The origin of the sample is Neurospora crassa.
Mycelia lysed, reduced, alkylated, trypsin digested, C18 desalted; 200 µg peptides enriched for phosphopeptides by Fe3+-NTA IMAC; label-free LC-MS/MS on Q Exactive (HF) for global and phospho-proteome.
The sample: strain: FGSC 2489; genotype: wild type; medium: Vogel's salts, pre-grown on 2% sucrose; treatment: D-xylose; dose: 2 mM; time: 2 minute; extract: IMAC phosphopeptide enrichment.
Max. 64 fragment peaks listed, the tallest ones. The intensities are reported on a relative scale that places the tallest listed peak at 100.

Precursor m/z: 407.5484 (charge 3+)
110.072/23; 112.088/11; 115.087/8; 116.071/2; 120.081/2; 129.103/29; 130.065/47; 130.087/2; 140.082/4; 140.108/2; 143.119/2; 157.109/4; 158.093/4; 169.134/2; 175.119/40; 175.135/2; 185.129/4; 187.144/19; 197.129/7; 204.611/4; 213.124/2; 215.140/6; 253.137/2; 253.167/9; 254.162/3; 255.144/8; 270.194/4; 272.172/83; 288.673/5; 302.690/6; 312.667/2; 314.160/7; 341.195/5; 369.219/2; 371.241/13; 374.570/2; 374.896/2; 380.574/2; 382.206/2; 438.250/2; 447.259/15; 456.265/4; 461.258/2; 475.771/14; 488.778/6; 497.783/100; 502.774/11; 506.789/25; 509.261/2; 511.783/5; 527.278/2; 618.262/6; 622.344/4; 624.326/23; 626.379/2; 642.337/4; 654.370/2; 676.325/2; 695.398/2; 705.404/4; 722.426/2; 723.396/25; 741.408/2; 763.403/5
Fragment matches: 175.119 y1+ +R; 272.172 y2+ +P; 157.109 y1-H2O+; 158.093 y1-NH3+; 254.162 y2-H2O+; 255.144 y2-NH3+; 341.195 y3-H3PO4+; 527.278 y4-H3PO4+; 624.326 y5-H3PO4+; 312.667 y5-H3PO4++; 447.259 y7-H3PO4++; 497.783 y8-H3PO4++; 213.124 b2-NH3+; 374.896 precursor-H3PO4+++; 187.144 int. TI-CO; 197.129 int. TI-H2O; 215.140 int. TI; 270.194 int. IR; 371.241 int. TIR; 112.088 R-NH3 immonium
Best hit: KTIRPWS[+79.9663]PR [confident]
PTMs: phosphorylation on S7
Theoretical neutral mass: 1219.6227 Da
Precursor error: +0.6 ppm
Explained intensity: 54%
Bond coverage: 2 of 8
Neutral mass: 1219.623 Da
Order not shown by the fragments: K1-S7